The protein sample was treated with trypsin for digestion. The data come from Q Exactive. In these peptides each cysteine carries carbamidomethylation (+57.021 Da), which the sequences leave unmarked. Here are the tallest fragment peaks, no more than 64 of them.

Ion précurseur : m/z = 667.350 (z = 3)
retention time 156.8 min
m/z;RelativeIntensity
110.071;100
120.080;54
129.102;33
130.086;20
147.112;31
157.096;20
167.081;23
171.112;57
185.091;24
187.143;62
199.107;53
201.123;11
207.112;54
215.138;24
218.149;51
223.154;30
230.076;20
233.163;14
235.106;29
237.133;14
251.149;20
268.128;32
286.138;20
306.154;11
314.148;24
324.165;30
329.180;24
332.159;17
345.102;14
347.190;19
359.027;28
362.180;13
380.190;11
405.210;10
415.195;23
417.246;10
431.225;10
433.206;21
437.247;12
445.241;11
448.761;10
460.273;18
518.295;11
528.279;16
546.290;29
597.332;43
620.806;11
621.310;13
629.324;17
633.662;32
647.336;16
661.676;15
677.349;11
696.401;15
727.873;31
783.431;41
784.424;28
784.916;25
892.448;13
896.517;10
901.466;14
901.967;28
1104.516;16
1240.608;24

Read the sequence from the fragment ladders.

Since the precursor at m/z 667.350 has charge 3+, its neutral mass is 1999.028 Da.

y ions, from the C-terminus, starting at water plus a proton (19.018):
y1 147.112: +128.094 = K
y2 218.149: +71.037 = A
y3 347.190: +129.041 = E
y4 460.273: +113.083 = L/I
y5 597.332: +137.059 = H
y6 696.401: +99.069 = V
y7 783.431: +87.030 = S
y8 896.517: +113.086 = L/I
y ion 1240.608: +344.091 = a stretch that the mass alone does not identify
What is left from the last y ion to MH+: 759.43 = a stretch that the mass alone does not identify

Beginning at a proton (1.007), read the b ions from the N-terminus:
b2 199.107: +198.100 = a gap that may be P + T (this step gives no order)
b3 286.138: +87.031 = S
b4 433.206: +147.068 = F
b5 546.290: +113.084 = L/I
b6 647.336: +101.046 = T
b ion 1104.516: +457.180 = a stretch that the mass alone does not identify

Given the precursor mass, the b ion at 647.336 and the y ion at 1240.608 break bonds that are 113.10 apart: L/I

So far the sequence reads [gap 198.100]SFLTL[gap 344.091]LSVHLEAK, with masses in place of the unread parts. Read L as L or I.

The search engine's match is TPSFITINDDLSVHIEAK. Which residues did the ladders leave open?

198.100: TP, 198.100 by calculation
344.091: NDD, 344.097 by calculation
Its calculated mass is 1999.026 Da, and the precursor gives 1999.028.

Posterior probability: 0.99
Assigned peaks: imm H = 110.071 | imm F = 120.080 | y1-18 = 129.102 | y1-17 = 130.086 | y1 = 147.112 | internal PS-28 = 157.096 | internal PS-18 = 167.081 | a2 = 171.112 | internal PS = 185.091 | internal IT-28 = 187.143 | b2 = 199.107 | y2-17 = 201.123 | internal SF-28 = 207.112 | internal IT = 215.138 | y2 = 218.149 | internal HI-28 = 223.154 | internal ND = 230.076 | internal SF = 235.106 | internal VH = 237.133 | internal HI = 251.149 | b3-18 = 268.128 | b3 = 286.138 | internal SVH-18 = 306.154 | internal PSF-18 = 314.148 | internal SVH = 324.165 | y3-18 = 329.180 | internal PSF = 332.159 | internal NDD = 345.102 | y3 = 347.190 | internal HIE-18 = 362.180 | internal HIE = 380.190 | a4 = 405.210 | b4-18 = 415.195 | b4 = 433.206 | internal LSVH = 437.247 | internal PSFI = 445.241 | y8^2+ = 448.761 | y4 = 460.273 | a5 = 518.295 | b5-18 = 528.279 | b5 = 546.290 | y5 = 597.332 | y11^2+ = 620.806 | y11^2+ 13C = 621.310 | b6-18 = 629.324 | y17^3+ = 633.662 | b6 = 647.336 | precursor-17^3+ = 661.676 | y12^2+ = 677.349 | y6 = 696.401 | y13^2+ = 727.873 | y7 = 783.431 | y8 = 896.517 | y16^2+ = 901.466 | y16^2+ 13C = 901.967 | b10 = 1104.516 | y11 = 1240.608